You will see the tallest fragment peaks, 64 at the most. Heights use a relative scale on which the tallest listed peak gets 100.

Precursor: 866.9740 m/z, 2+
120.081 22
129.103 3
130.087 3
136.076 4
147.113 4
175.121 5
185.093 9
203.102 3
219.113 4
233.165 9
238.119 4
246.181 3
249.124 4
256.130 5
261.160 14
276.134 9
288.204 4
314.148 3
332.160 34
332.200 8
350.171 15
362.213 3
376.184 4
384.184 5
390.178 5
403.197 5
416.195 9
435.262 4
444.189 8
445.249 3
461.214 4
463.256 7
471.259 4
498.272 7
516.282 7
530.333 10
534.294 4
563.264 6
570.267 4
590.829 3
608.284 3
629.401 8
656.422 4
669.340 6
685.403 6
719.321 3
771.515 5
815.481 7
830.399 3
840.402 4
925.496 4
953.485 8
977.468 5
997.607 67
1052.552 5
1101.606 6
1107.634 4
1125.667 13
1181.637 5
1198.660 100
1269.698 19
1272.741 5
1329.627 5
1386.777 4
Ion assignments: y1 +R = 175.121, y2 +L = 288.204, y7 = 771.515, y9 +PE = 997.607, y10 +Q = 1125.667, y11 +F = 1272.741, y12 +N = 1386.777, b2 +FA = 219.113, b3 +G = 276.134, b5 +AN = 461.214, b6 +F = 608.284, b5-17 = 444.189, b7-17 = 719.321, int(AGAN) = 314.148, int(NFQ) = 390.178, imm F = 120.081
Potential peptides: {"FAGANFQPEGTLLVLR": 0.99}
Monoisotopic mass: 1731.9308 Da | Error: +1.5 ppm | Cleavages seen: 9 of 15 | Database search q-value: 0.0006
Likely also present: TTFLAPGTQWVGNIVK, charge 2, m/z 866.48; its peaks: y1 = 147.113, b2 = 203.102, y2 = 246.181, b3 = 350.171, b4 = 463.256, y5 = 530.333, b5 = 534.294, y6 = 629.401, y7 = 815.481, y10 = 1101.606, y11 = 1198.660, y12 = 1269.698

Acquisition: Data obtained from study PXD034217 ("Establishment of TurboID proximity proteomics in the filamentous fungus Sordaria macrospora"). Taxonomy: Sordaria macrospora. Sample details: material: mycelium; medium: Sordaria Westergaard's medium with 50 nM biotin and 40 mg/L arginine; time: 4 days growth; treatment: biotin boost 10 µM, 30 min; extract: biotin affinity purification (Strep-Tactin). The protein sample was treated with trypsin for digestion. Instrument | Q Exactive HF. Note that fragments of known charge are reported as if singly charged.